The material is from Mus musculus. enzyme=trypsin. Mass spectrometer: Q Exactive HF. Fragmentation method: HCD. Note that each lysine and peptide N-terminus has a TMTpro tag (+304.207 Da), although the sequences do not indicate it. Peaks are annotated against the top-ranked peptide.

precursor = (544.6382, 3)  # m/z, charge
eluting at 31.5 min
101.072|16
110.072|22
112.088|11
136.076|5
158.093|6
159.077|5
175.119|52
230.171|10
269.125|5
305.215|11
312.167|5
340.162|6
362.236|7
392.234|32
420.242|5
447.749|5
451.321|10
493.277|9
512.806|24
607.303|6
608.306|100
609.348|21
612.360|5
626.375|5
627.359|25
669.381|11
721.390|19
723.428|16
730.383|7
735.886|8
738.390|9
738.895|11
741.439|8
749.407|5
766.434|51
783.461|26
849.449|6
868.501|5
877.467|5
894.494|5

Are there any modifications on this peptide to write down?
No, there is none to report.

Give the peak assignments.
y1 at 175.119; y7 at 783.461; y7++ at 392.234; y9++ at 512.806; b1 at 362.236; b2 at 493.277; b3 at 608.306; b4 at 721.390; b5 at 849.449; y1-NH3 at 158.093; y5-NH3 at 612.360; y6-NH3 at 669.381; y7-NH3 at 766.434; y8-NH3 at 894.494; y8-NH3++ at 447.749; internal-PGN at 269.125; internal-PGNA at 340.162; internal-PGNALR at 609.348; Q immonium at 101.072; R-NH3 immonium at 112.088; tag ion at 305.215

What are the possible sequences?
GMDLQPGNALRR, probability 99%

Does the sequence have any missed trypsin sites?
Cleavage was missed after R11, for a total of 1.

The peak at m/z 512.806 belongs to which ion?
The ion y9++ accounts for m/z 512.806: the last 9 residues (LQPGNALRR), charge 2+.

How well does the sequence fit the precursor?
We calculate m/z 544.6372, so the error is +1.8 ppm.

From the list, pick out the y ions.
y1, y7 and y9.